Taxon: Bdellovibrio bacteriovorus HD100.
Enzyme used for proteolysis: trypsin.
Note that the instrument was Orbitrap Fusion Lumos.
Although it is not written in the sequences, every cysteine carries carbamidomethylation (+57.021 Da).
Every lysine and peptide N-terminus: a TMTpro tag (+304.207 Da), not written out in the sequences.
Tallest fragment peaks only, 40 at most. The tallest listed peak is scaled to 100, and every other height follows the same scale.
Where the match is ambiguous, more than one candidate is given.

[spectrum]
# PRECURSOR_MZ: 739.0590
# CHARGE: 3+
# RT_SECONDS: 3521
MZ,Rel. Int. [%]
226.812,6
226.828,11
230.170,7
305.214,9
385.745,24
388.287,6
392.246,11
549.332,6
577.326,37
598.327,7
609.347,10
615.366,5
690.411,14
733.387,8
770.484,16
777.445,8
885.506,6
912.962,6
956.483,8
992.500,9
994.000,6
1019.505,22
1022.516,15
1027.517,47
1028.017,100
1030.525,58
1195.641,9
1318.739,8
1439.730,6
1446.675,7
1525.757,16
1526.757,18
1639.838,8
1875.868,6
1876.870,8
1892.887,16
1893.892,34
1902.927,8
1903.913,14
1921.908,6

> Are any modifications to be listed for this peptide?
No, nothing to report.

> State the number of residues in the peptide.
The peptide has 13 residues.

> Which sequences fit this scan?
- SGQISNEYFDKYR 99%

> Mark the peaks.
{"577.326": "b3", "385.745": "y3++", "1526.757": "y9 iso1", "770.484": "y3", "1525.757": "y9", "690.411": "b4", "392.246": "b1", "305.214": "tag ion", "1195.641": "y6", "733.387": "p-NH3+++", "777.445": "b5", "598.327": "y6++", "549.332": "a3", "885.506": "y4"}

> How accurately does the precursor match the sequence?
The calculated value is m/z 739.0595, and the resulting error is -0.7 ppm.

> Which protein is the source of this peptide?
Orotate phosphoribosyltransferase (pyrE, Q6MP84), residues 32 to 44.

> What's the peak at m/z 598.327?
At m/z 598.327 the ion is y6++, which denotes the last 6 residues (YFDKYR), charge 2+.

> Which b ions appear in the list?
b1, b3, b4 and b5.